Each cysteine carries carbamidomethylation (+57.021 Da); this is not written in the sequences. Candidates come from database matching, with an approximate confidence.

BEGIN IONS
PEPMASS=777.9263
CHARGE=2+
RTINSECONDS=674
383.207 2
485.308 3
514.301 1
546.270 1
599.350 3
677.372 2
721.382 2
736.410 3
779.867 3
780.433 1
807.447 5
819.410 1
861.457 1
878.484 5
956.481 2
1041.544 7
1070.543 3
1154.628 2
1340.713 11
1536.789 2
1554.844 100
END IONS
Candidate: ITWLYAAHNPQLK
Probability correct: 99%
Molecular formula: C74H111N19O18 | Error: +1.7 ppm | Bond coverage: 9 of 12 | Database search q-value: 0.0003 | Protein: Putative carboxymethylenebutenolidase (ysgA, Q8X8L4) | Protein's organism: Escherichia coli | Residues the ladder does not order: P10-K13
Fragment annotation: 485.31 = y4 | 599.35 = y5 +N | 736.41 = y6 +H | 807.45 = y7 +A | 878.48 = y8 +A | 1041.54 = y9 +Y | 1154.63 = y10 +L | 1340.71 = y11 +W | 721.38 = y12++ +T | 514.30 = b4 | 677.37 = b5 +Y | 1070.54 = b9 | 861.46 = y8-NH3 | 383.21 = b3-H2O | 1554.84 = p

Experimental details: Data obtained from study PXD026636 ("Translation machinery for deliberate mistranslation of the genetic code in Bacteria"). Species of origin: Escherichia coli. Sample conditions: material: affinity-purified GFP-mCherry reporter protein; extract: trypsin and chymotrypsin digest. Enzyme used for proteolysis: trypsin. MS instrument: timsTOF Pro.